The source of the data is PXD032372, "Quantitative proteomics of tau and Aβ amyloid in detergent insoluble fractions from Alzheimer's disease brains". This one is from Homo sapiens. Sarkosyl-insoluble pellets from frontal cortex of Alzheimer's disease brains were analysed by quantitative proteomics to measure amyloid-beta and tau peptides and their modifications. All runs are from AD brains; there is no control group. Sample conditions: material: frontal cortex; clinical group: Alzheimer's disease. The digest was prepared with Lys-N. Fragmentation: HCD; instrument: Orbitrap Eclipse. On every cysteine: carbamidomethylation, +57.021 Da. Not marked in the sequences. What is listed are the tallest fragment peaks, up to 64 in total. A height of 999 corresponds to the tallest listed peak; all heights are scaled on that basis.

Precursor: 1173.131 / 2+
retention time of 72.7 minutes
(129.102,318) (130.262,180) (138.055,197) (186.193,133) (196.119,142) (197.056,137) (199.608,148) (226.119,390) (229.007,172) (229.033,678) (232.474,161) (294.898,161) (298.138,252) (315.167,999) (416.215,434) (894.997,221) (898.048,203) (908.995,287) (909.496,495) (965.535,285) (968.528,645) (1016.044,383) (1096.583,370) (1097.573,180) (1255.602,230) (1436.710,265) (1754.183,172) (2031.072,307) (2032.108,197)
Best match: KNLRVNAGDQPGADLGPLITPQA
Match probability: 0.90
Also possible: none found
PTMs: none; Theoretical neutral mass: 2344.2499 Da; Explained intensity: 58%; Cleavages seen: 6 of 22; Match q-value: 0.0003; Source protein: Methylmalonate-semialdehyde/malonate-semialdehyde dehydrogenase [acylating], mitochondrial (ALDH6A1, Q02252); Species: Homo sapiens; Precursor neutral mass: 2344.247 Da
Peak identities:
- y3, 315.167
- b9, 968.528
- b18++ iso1, 909.496
- y4, 416.215
- b2-NH3, 226.119
- b20++, 1016.044
- b10, 1096.583
- b20, 2031.072
- b18++, 908.995
- b19++, 965.535
- b14, 1436.710
- y3-NH3, 298.138